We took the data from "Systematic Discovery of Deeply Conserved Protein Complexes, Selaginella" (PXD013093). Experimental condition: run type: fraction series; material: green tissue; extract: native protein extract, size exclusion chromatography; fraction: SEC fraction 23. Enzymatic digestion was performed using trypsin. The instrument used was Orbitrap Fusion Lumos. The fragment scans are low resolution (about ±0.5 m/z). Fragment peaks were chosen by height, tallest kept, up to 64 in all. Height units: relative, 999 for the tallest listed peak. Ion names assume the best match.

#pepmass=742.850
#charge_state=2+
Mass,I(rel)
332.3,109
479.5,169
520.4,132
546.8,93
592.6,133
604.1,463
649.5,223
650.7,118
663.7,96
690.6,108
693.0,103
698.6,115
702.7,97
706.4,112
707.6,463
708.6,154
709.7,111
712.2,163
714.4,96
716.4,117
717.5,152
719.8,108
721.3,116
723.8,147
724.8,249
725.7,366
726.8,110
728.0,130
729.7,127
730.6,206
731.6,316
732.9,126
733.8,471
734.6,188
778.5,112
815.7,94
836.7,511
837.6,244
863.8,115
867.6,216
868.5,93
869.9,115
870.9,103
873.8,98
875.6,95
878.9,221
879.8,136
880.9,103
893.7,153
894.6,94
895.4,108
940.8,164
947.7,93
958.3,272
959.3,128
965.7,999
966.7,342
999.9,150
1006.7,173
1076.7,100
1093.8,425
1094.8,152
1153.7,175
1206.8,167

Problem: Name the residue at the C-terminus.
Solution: K, lysine.

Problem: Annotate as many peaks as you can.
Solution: 332.3 y3; 479.5 y4; 520.4 b4; 592.6 y5; 604.1 y10++; 649.5 b5; 650.7 b5 iso1; 690.6 y6-NH3; 707.6 y6; 708.6 y6 iso1; 733.8 p-H2O++; 778.5 b6; 836.7 y7; 837.6 y7 iso1; 875.6 b7-H2O; 893.7 b7; 894.6 b7 iso1; 947.7 y8-H2O; 965.7 y8; 966.7 y8 iso1; 1006.7 b8; 1076.7 y9-NH3; 1093.8 y9; 1094.8 y9 iso1; 1153.7 b9; 1206.8 y10

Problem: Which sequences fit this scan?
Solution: YDLQEEDLFNAK (0.99)

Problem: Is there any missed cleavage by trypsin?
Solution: None present.

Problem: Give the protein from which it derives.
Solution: glutathione transferase (SELMODRAFT_113279, D8SC66), residues 32 to 43; number of other genes with the same peptide: 1.